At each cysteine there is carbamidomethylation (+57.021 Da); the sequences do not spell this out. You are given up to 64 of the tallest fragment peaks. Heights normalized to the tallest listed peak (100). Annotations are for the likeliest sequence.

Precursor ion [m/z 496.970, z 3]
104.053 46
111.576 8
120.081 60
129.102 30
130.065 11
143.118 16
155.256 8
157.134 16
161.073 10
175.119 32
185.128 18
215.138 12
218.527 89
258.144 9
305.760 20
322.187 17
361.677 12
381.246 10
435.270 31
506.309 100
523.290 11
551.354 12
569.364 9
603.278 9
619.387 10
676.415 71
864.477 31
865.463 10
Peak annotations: [(175.119, "y1 +R"), (322.187, "y2 +F"), (435.270, "y3 +L"), (506.309, "y4 +A"), (619.387, "y5 +L"), (676.415, "y6 +G"), (864.477, "y8 +GM"), (185.128, "b2 +IA"), (381.246, "b4-H2O"), (157.134, "a2"), (215.138, "int. LT"), (104.053, "M immonium"), (120.081, "F immonium")]
Candidate: IALTLLGMGLALFR, 99%
PTMs: none
Chemical formula: C70H121N17O16S
Intensity explained: 63%
Source protein: Serum paraoxonase/arylesterase 1 (PON1, P27169)
Protein's organism: Homo sapiens
Observed mass: 1487.888 Da

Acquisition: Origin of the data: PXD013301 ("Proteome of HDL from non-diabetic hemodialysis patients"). The material is from Homo sapiens. The study characterises the protein composition of HDL particles isolated from plasma of non-diabetic hemodialysis patients and compares it with HDL from healthy potential kidney donors. Label-free quantification identifies HDL proteins that are more or less abundant in hemodialysis patients. Conditions of this sample: material: HDL from plasma; clinical group: hemodialysis, non-diabetic. The proteins underwent trypsin digestion. Source instrument: Q Exactive.